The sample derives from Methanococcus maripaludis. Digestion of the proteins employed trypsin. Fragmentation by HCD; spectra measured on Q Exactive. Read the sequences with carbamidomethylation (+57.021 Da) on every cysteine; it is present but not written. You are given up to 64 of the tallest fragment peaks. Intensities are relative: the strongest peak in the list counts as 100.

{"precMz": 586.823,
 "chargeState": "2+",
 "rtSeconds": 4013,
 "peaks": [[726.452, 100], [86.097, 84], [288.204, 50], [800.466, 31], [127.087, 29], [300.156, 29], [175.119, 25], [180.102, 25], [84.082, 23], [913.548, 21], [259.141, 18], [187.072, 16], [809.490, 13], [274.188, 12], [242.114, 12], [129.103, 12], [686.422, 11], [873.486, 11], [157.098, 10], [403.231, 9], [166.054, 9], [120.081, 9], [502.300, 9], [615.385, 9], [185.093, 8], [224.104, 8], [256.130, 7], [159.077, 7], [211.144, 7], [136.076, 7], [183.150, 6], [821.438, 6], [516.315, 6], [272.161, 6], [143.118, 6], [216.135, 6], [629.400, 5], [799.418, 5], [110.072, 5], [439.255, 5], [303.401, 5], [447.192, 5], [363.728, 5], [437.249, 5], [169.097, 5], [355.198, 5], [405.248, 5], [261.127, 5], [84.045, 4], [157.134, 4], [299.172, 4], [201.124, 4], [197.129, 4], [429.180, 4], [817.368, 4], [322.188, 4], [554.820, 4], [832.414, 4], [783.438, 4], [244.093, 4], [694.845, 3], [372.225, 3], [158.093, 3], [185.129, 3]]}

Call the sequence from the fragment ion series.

The precursor, m/z 586.823 with charge state 2+, has neutral mass 1171.631 Da.

y ions: C-terminus first, starting mass water plus a proton (19.018):
y1 175.119: +156.101 = R
y2 288.204: +113.085 = L/I
y3 403.231: +115.027 = D
y4 516.315: +113.084 = L/I
y5 629.400: +113.085 = L/I
y6 726.452: +97.052 = P
y7 873.486: +147.034 = M(+15.99)
Spacing between the final y ion and MH+: 299.15 = maybe L/I + W; order not shown

From the N-terminus, the b series, with one proton (1.007) as its origin:
b? 187.072: +186.065 = maybe W, or A + D, or E + G; order not shown
b? 300.156: +113.084 = L/I
b? 447.192: +147.036 = M(+15.99)

Sequence with mass gaps: [186.065]LM(+15.99)PLLDLR. L is written for L/I.

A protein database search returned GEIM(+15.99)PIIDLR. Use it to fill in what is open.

GE accounts for the 186.065 gap (calc. 186.064).
Total: 1171.627 Da calculated, 1171.631 Da from the precursor.

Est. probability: 0.99
Marked peaks: immonium E-H2O = 84.045 | immonium L/I = 86.097 | y1-NH3 = 158.093 | a2 = 159.077 | y1 = 175.119 | internal PI-CO = 183.150 | b2 = 187.072 | internal PI = 211.144 | internal IM(+15.99) = 261.127 | a3 = 272.161 | y2 = 288.204 | b3 = 300.156 | y6^2+ = 363.728 | y3 = 403.231 | y7-CH4SO^2+ = 405.248 | b4-H2O = 429.180 | y7^2+ = 437.249 | internal PIID = 439.255 | b4 = 447.192 | y4 = 516.315 | prec-CH4SO^2+ = 554.820 | y5 = 629.400 | y6 = 726.452 | y7-CH4SO = 809.490 | b8-CH4SO = 821.438 | y7 = 873.486